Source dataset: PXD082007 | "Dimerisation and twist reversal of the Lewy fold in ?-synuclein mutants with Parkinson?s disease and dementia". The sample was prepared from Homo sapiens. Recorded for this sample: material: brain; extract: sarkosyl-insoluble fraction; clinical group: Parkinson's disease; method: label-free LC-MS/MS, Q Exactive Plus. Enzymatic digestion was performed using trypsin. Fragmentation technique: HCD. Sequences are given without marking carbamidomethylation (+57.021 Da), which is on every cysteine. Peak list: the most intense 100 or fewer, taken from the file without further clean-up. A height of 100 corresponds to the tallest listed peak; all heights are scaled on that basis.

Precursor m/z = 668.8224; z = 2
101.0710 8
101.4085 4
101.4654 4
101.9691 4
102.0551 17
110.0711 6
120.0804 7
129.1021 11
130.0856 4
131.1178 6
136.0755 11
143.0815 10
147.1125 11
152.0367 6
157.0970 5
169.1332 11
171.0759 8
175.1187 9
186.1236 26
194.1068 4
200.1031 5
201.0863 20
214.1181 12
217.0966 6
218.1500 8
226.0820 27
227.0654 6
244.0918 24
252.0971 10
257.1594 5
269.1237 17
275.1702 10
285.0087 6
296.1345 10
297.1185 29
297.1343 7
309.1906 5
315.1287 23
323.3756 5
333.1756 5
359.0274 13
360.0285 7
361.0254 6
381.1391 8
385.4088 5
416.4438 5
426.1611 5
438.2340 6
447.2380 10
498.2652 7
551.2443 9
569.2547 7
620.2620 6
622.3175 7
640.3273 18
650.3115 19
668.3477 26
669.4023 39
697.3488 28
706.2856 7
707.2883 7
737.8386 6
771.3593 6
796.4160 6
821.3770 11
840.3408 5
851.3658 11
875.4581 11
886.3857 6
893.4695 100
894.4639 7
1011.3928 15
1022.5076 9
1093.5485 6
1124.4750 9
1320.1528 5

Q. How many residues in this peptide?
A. It contains 12 residues.

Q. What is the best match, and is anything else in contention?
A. ENAEPVGTTYQK [near certain, 99%]

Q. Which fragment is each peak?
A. 147.1125 (y1) | 275.1702 (y2) | 438.2340 (y3) | 640.3273 (y5) | 697.3488 (y6) | 796.4160 (y7) | 893.4695 (y8) | 447.2380 (y8++) | 1022.5076 (y9) | 1093.5485 (y10) | 244.0918 (b2) | 315.1287 (b3) | 129.1021 (y1-H2O) | 130.0856 (y1-NH3) | 257.1594 (y2-H2O) | 622.3175 (y5-H2O) | 875.4581 (y8-H2O) | 226.0820 (b2-H2O) | 227.0654 (b2-NH3) | 297.1185 (b3-H2O) | 426.1611 (b4-H2O) | 102.0551 (a1) | 157.0970 (VG internal) | 201.0863 (AE internal) | 101.0710 (imm. Q) | 136.0755 (imm. Y)